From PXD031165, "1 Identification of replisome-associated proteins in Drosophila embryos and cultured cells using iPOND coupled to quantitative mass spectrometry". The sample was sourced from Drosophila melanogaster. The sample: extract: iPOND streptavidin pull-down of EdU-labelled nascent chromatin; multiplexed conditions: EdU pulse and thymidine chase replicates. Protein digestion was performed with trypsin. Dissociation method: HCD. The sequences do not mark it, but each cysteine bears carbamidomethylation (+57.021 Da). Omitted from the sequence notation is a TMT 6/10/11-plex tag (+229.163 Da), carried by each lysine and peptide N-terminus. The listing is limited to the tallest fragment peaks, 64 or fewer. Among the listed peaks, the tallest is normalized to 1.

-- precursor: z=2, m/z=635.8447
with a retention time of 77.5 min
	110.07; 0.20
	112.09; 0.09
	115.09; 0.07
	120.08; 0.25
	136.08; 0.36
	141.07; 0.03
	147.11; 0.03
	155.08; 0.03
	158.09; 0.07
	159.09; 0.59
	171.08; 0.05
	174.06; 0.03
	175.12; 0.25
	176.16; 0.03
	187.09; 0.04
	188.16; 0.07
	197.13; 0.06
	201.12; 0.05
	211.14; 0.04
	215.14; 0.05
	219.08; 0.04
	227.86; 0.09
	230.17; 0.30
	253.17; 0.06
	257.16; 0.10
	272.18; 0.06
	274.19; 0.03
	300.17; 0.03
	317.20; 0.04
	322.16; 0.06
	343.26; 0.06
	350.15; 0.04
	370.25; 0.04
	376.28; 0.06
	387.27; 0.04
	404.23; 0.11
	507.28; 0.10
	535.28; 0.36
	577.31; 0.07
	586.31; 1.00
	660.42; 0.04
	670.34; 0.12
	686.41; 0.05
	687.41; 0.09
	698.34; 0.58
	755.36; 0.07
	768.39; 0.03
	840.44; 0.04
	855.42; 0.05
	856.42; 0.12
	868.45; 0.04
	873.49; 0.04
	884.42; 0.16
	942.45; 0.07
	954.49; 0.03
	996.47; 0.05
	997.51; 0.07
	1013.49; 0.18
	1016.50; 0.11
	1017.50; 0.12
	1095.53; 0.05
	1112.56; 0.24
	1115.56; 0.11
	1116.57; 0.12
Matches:
1. SSMYWLRV, confident, 99%
Mods: only the fixed ones
Theoretical neutral mass: 1269.6743 Da
Precursor error: +0.5 ppm
Bonds covered: 7 of 7
From protein: Mitochondrial-processing peptidase subunit beta (UQCR-C1, Q9VFF0)
Position in protein: 463-470
Matched peaks:
	110.07; 0.20 (unassigned)
	112.09; 0.09 (immonium R-NH3)
	115.09; 0.07 (unassigned)
	120.08; 0.25 (unassigned)
	136.08; 0.36 (immonium Y)
	141.07; 0.03 (unassigned)
	147.11; 0.03 (unassigned)
	155.08; 0.03 (unassigned)
	158.09; 0.07 (unassigned)
	159.09; 0.59 (immonium W)
	171.08; 0.05 (unassigned)
	174.06; 0.03 (unassigned)
	175.12; 0.25 (unassigned)
	176.16; 0.03 (unassigned)
	187.09; 0.04 (unassigned)
	188.16; 0.07 (unassigned)
	197.13; 0.06 (unassigned)
	201.12; 0.05 (unassigned)
	211.14; 0.04 (unassigned)
	215.14; 0.05 (unassigned)
	219.08; 0.04 (unassigned)
	227.86; 0.09 (unassigned)
	230.17; 0.30 (tag ion)
	253.17; 0.06 (unassigned)
	257.16; 0.10 (y2-NH3)
	272.18; 0.06 (unassigned)
	274.19; 0.03 (y2)
	300.17; 0.03 (unassigned)
	317.20; 0.04 (b1)
	322.16; 0.06 (unassigned)
	343.26; 0.06 (unassigned)
	350.15; 0.04 (unassigned)
	370.25; 0.04 (y3-NH3)
	376.28; 0.06 (unassigned)
	387.27; 0.04 (y3)
	404.23; 0.11 (b2)
	507.28; 0.10 (a3)
	535.28; 0.36 (b3)
	577.31; 0.07 (b7(2+))
	586.31; 1.00 (unassigned)
	660.42; 0.04 (unassigned)
	670.34; 0.12 (a4)
	686.41; 0.05 (unassigned)
	687.41; 0.09 (unassigned)
	698.34; 0.58 (b4)
	755.36; 0.07 (unassigned)
	768.39; 0.03 (unassigned)
	840.44; 0.04 (unassigned)
	855.42; 0.05 (unassigned)
	856.42; 0.12 (a5)
	868.45; 0.04 (unassigned)
	873.49; 0.04 (unassigned)
	884.42; 0.16 (b5)
	942.45; 0.07 (unassigned)
	954.49; 0.03 (y7)
	996.47; 0.05 (unassigned)
	997.51; 0.07 (b6)
	1013.49; 0.18 (unassigned)
	1016.50; 0.11 (unassigned)
	1017.50; 0.12 (unassigned)
	1095.53; 0.05 (unassigned)
	1112.56; 0.24 (unassigned)
	1115.56; 0.11 (unassigned)
	1116.57; 0.12 (unassigned)